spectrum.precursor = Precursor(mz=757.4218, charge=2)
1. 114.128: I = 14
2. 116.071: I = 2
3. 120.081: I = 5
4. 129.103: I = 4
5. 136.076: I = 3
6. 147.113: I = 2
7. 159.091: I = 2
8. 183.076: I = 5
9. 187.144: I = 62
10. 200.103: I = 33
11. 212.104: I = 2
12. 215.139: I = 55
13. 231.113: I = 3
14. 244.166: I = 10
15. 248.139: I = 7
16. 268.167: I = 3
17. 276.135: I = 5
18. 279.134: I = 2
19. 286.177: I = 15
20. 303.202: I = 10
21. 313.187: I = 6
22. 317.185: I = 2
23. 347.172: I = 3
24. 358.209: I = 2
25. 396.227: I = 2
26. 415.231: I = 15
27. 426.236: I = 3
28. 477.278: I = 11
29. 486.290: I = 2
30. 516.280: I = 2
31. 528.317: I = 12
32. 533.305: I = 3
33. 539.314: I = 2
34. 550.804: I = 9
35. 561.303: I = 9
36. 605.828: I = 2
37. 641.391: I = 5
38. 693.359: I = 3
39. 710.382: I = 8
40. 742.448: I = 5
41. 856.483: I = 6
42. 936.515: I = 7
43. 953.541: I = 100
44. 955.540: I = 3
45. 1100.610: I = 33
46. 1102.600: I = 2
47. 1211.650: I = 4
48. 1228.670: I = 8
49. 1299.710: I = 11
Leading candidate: TLAQFPNTLLGNPK
Estimated probability: 99%
Share of listed intensity explained: 87%
Bond coverage: 11 of 13
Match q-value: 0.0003
Protein match: Potassium voltage-gated channel subfamily A member 1 (Kcna1, P16388)
Observed mass: 1512.829 Da
Order not shown by the fragments: T1-L2, T8-L9
Marked peaks:
m/z 147.113: y1
m/z 244.166: y2
m/z 358.209: y3
m/z 415.231: y4
m/z 528.317: y5
m/z 742.448: y7
m/z 856.483: y8
m/z 953.541: y9
m/z 477.278: y9++
m/z 1100.610: y10
m/z 550.804: y10++
m/z 1228.670: y11
m/z 1299.710: y12
m/z 215.139: b2
m/z 286.177: b3
m/z 561.303: b5
m/z 129.103: y1-H2O
m/z 936.515: y9-NH3
m/z 1211.650: y11-NH3
m/z 605.828: y11-H2O++
m/z 268.167: b3-H2O
m/z 396.227: b4-H2O
m/z 187.144: a2
m/z 533.305: a5
m/z 200.103: internal AQ
m/z 212.104: internal PN
m/z 248.139: internal QF-CO
m/z 276.135: internal QF
m/z 313.187: internal LAQ
m/z 347.172: internal AQF
m/z 426.236: internal PNTL
m/z 120.081: immonium F

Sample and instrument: organism=Mus musculus. Experimental condition: material: brain. Digestion protease: trypsin. Note that the instrument was Q Exactive.